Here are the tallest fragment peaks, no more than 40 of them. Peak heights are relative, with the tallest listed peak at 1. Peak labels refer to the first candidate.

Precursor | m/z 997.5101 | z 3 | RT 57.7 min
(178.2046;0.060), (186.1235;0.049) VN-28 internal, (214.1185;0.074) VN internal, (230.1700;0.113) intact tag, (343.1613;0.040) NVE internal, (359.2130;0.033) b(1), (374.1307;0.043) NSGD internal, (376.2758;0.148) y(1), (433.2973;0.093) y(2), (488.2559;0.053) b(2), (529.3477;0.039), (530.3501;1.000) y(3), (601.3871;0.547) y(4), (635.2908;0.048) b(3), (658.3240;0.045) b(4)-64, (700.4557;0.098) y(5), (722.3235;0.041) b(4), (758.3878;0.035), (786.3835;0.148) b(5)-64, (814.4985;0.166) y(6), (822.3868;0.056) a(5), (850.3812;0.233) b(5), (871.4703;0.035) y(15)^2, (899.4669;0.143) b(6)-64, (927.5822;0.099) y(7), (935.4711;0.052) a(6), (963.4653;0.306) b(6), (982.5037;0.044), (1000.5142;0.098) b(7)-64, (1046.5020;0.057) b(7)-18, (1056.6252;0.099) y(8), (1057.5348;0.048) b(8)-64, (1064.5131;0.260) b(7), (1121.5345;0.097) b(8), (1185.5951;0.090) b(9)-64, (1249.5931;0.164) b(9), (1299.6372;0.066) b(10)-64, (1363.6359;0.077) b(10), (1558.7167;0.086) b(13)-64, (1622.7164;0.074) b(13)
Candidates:
1. [+229.1629]-EEM[+15.9949]SQLTGQNSGDVNVEINVAPGK[+229.1629] (confidence 99%)
Mods: a TMT 6/10/11-plex tag on the N-terminus, oxidation on M3 and a TMT 6/10/11-plex tag on K24
Formula: C119[13C]8H210N32[15N]2O46S
Explained intensity: 96%
Measured neutral mass: 2989.508 Da
Order not fixed by the main ion series: S11-D13, V14-V16

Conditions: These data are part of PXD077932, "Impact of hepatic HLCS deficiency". Species sampled: Mus musculus. Sample details: run type: fraction series; material: liver; genotype: Hlcs floxed; time: 24 h fasted; tmt mix: eGFP-injected control and iCre-injected Hlcs liver knockout; fraction: 19. Enzyme: trypsin. Recorded with HCD fragmentation (instrument: Orbitrap Fusion Lumos).